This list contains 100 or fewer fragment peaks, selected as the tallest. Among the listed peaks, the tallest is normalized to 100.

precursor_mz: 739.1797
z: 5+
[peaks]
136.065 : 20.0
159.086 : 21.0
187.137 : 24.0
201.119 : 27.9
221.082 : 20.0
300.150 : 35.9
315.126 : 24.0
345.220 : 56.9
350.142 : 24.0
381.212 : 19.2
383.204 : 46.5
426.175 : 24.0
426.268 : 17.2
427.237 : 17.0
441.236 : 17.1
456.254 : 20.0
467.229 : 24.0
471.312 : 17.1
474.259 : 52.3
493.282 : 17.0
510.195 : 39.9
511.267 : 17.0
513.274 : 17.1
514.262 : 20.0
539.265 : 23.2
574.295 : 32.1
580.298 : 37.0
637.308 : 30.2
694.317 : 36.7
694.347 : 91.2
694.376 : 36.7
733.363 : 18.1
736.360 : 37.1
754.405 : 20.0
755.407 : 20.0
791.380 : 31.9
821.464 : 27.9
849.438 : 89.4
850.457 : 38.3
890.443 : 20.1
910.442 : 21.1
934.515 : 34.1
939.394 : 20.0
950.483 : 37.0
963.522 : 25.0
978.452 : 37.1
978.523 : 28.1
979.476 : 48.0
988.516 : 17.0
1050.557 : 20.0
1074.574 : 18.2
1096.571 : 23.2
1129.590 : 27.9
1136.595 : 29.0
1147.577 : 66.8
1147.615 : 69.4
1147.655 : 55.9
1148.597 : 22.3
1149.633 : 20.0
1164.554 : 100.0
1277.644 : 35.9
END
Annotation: 345.220 y3 +LGR | 474.259 y4 +E | 694.347 y6 +GY | 850.457 y8 +GV | 963.522 y9 +L | 1050.557 y10 +S | 1147.615 y11 +P | 574.295 y11^2 | 493.282 b4 | 736.360 b6 +QD | 849.438 b7 +L | 1164.554 b9 +EW | 1277.644 b10 +L | 456.254 y4-H2O | 1129.590 y11-H2O | 978.523 y19-NH3^2 | 950.483 b16-H2O^2 | 315.126 int QAD | 510.195 int HEQD
ID: LIHEQDLEWLQQADVVVAEVTQPSLGVGYELGR
Estimated confidence: 90%
PTMs: none
Formula: C165H259N43O53
Mass error: -7.4 ppm
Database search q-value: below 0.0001
From protein: 5-hydroxymethyl-dUMP N-hydrolase (DNPH1, O43598)
Position in protein: 75-107
Neutral mass: 3690.862 Da
Residues the ladder does not order: L1-E4, Q5-D6, E8-W9, Q11-Q22, G26-V27, G28-Y29, L31-R33

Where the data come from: Sampled organism(s): Homo sapiens. The proteins underwent trypsin digestion. Recorded on TripleTOF 5600.